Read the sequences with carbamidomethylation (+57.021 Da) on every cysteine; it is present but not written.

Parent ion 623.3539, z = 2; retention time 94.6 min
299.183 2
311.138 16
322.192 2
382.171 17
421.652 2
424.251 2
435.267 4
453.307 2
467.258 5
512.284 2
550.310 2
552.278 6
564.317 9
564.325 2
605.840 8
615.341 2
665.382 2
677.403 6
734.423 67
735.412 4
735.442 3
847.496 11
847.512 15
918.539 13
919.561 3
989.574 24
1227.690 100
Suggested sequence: QQAAIGLEIFR
Chance of being right: 0.99
PTMs: none; Formula: C56H92N16O16; Monoisotopic mass: 1244.6877 Da; Error: +4.4 ppm; Cleavages seen: 8 of 10; Protein: Capsid and scaffold protein (A0A6M4B771); Location: 181-191; Observed mass: 1244.693 Da; Order not fixed by the main ion series: F10-R11
Peaks accounted for:
311.138  b3-NH3
322.192  y2
382.171  b4-NH3
424.251  y7^2
435.267  y3
512.284  b5
550.310  y10-H2O^2
552.278  b6-NH3
564.317  y4
677.403  y5
734.423  y6
847.496  y7
918.539  y8
989.574  y9

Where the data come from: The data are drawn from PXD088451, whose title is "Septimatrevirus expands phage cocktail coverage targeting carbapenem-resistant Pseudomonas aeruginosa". Digestion protease: trypsin. MS instrument: timsTOF HT.